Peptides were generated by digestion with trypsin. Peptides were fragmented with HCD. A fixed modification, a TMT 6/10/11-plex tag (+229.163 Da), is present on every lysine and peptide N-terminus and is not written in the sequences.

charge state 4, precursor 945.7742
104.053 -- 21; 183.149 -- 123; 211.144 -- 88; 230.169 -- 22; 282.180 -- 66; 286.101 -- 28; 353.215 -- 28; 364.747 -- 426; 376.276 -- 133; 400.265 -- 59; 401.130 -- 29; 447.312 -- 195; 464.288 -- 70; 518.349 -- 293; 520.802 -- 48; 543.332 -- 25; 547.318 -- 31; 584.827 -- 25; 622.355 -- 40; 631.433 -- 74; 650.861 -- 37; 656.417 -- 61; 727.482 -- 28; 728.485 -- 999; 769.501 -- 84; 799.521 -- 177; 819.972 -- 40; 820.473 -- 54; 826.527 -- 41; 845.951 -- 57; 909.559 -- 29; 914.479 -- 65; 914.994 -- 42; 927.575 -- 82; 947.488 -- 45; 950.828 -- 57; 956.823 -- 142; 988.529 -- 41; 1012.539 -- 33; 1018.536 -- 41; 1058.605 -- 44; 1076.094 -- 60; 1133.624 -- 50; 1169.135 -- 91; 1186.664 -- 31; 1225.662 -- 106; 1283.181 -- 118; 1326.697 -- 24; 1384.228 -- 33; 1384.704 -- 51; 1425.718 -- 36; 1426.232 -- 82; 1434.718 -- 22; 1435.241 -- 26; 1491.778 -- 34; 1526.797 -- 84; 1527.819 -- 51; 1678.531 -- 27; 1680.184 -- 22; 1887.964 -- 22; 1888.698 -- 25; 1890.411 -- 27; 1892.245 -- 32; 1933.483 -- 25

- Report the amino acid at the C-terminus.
  K = lysine.

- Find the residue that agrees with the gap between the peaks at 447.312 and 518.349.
  Gap 71.037: alanine (A), residue mass 71.037.

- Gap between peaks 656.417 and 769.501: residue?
  A difference of 113.084 is observed; it matches leucine or isoleucine (L/I), residue mass 113.084.

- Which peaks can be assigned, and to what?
    376.276 y1
  447.312 y2
  518.349 y3
  631.433 y4
  728.485 y5
  364.747 y5(2+)
  799.521 y6
  400.265 y6(2+)
  543.332 b3
  656.417 b4
  769.501 b5
  826.527 b6
  927.575 b7
  1058.605 b8
  1186.664 b9
  914.479 b15(2+)
  1076.094 b18(2+)
  1169.135 b20(2+)
  1225.662 b21(2+)
  1283.181 b22(2+)
  1326.697 b23(2+)
  1526.797 b27(2+)
  909.559 b7-18
  1425.718 b25-18(2+)
  1426.232 b25-17(2+)
  183.149 int PL-28
  211.144 int PL
  282.180 int LAP
  353.215 int APIA
  104.053 imm(M)
  230.169 tag ion

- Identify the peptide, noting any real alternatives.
  AIELLGTMQGGYNIHPLIDALDSDTLAPIAAK (firm)

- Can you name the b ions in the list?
  b3, b4, b5, b6, b7, b8, b9, b15, b18, b20, b21, b22, b23 and b27.

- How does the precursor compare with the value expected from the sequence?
  Expected m/z 945.7719; deviation +2.4 ppm.

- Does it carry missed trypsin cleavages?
  None were missed.

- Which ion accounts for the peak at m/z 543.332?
  mz=543.332; ion=b3; description=the first 3 residues (AIE), charge 1+